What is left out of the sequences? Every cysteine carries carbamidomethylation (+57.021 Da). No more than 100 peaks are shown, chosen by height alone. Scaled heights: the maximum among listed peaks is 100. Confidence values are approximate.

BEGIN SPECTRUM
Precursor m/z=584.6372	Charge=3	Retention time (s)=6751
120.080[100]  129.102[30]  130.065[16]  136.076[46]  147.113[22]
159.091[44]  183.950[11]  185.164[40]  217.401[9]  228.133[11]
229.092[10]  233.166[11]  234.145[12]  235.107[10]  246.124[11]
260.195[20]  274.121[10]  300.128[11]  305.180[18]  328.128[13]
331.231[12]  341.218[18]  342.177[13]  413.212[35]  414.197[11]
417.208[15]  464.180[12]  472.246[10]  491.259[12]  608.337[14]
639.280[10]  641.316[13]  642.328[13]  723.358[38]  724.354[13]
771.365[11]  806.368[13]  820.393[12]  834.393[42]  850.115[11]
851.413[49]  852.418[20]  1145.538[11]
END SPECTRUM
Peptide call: INNAIDFIQDNYALK
Estimated confidence: 0.99
Also possible: none close
Modifications: none
Calculated monoisotopic mass: 1750.8890 Da
Matched intensity: 62%
Bond coverage: 10 of 14
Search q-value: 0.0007
Source protein: Multimerin-1 (MMRN1, Q13201)
Position in protein: 735-749
Observed mass: 1750.890 Da
Cleavage: one end was not made by the enzyme
Assignments: 120.080 (immonium F), 129.102 (y1-18), 136.076 (immonium Y), 147.113 (y1), 228.133 (b2), 229.092 (int. NN), 235.107 (int. YA), 260.195 (y2), 300.128 (int. NNA), 331.231 (y3), 342.177 (b3), 413.212 (b4), 414.197 (int. NAID), 417.208 (y7-18^2+), 608.337 (y5), 641.316 (b6), 723.358 (y6), 771.365 (b7-17), 834.393 (y7-17), 851.413 (y7), 852.418 (y7 13C)

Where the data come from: The sample under study is from Homo sapiens. Conditions of this sample: material: L-PRF conditioned medium; extract: conditioned medium, 3 kDa ultrafiltration. Digest: trypsin. These are HCD spectra acquired on LTQ Orbitrap Elite.